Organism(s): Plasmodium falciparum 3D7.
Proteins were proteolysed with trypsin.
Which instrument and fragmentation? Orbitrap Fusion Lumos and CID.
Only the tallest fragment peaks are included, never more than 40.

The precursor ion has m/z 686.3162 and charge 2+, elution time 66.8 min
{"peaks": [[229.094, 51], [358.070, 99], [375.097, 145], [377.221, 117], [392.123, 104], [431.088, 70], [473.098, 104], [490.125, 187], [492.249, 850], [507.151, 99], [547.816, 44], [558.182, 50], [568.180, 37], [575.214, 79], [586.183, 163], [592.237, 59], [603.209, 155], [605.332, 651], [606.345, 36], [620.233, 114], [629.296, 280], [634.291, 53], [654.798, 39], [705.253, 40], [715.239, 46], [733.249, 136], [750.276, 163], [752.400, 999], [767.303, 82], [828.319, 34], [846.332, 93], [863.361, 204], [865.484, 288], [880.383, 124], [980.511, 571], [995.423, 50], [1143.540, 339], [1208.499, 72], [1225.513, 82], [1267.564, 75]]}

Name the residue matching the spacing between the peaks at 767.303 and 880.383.
Observed 113.080, residue mass 113.084, matched to leucine or isoleucine (L/I).

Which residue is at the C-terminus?
Lysine (K)

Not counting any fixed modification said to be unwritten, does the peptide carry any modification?
Yes, modified as follows: dioxidation on M3.

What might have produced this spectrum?
NNM(+31.99)DLFIDMVK, probability 90%

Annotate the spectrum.
377.221: y3 +MVK, 492.249: y4 +D, 605.332: y5 +I, 752.400: y6 +F, 865.484: y7 +L, 980.511: y8 +D, 1143.540: y9 +M(+31.99), 629.296: y10++ +N, 229.094: b2 +NN, 392.123: b3 +M(+31.99), 507.151: b4 +D, 620.233: b5 +L, 767.303: b6 +F, 880.383: b7 +I, 1225.513: b10 +DMV, 375.097: b3-NH3, 490.125: b4-NH3, 603.209: b5-NH3, 750.276: b6-NH3, 863.361: b7-NH3, 1208.499: b10-NH3, 592.237: a5

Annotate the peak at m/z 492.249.
m/z 492.249 corresponds to y4, i.e. the last 4 residues (DMVK), charge 1+.

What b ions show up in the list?
b2, b3, b4, b5, b6, b7 and b10.

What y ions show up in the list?
y3, y4, y5, y6, y7, y8, y9 and y10.